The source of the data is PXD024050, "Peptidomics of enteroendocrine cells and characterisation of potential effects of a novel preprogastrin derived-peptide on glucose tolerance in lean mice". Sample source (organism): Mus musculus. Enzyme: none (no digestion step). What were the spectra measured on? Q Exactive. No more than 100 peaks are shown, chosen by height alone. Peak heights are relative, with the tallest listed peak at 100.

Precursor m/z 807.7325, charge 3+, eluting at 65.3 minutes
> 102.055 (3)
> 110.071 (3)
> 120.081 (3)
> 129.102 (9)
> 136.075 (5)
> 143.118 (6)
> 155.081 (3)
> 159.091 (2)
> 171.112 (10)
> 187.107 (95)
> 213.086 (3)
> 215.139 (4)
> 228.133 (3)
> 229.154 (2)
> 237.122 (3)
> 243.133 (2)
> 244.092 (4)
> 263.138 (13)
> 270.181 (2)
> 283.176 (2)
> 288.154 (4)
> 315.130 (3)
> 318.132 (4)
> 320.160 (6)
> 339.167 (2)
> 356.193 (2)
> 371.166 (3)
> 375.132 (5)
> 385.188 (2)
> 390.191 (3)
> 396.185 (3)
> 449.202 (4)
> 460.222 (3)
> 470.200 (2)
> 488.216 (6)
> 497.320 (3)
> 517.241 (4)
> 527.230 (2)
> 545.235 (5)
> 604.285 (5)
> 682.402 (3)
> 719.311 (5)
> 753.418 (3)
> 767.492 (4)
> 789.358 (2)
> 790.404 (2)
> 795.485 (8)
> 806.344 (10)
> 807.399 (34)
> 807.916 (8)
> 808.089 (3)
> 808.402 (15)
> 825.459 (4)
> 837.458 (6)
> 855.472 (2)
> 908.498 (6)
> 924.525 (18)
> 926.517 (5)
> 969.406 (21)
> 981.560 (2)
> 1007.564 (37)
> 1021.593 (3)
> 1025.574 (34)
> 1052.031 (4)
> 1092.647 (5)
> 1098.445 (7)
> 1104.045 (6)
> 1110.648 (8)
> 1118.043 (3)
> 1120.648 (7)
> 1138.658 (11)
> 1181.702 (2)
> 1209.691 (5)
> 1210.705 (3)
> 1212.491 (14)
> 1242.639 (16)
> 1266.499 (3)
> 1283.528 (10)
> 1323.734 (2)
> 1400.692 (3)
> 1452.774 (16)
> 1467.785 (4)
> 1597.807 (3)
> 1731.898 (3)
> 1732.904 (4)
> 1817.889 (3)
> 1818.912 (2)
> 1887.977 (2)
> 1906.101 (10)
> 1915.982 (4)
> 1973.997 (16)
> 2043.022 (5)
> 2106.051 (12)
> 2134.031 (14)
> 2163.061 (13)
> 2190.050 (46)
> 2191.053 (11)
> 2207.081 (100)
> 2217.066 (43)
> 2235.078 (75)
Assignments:
y2: 187.107
y3: 288.154
y5: 604.285
y6: 719.311
y8: 969.406
y9: 1098.445
y10: 1212.491
y11: 1283.528
b2: 171.112
b3: 270.181
b5: 497.320
b8: 682.402
b9: 795.485
b10: 924.525
b11: 1025.574
b12: 1138.658
b13: 1209.691
b14: 1323.734
b15: 1452.774
b18: 1817.889
b19: 1973.997
b20: 2134.031
b21: 2235.078
b21^2: 1118.043
y11-NH3: 1266.499
b11-H2O: 1007.564
b12-H2O: 1120.648
b21-H2O: 2217.066
a2: 143.118
a9: 767.492
a13: 1181.702
a21: 2207.081
internal TI: 215.139
internal GGI: 228.133
internal IE: 243.133
internal NE: 244.092
internal ANE: 315.130
Imm-E: 102.055
Imm-Y: 136.075
Suggested sequence: VAVARAGGIETIANEYSDRC(cam)TPA [very strong, 99%]
Modifications: carbamidomethylation on C20 | Formula: C101H165N31O36S | Precursor mass error: +0.1 ppm | Bond coverage: 16 of 22 | Species: Mus musculus | Residues whose order the peaks leave open: V1-A2, A4-R5, A6-G8, Y16-S17, P22-A23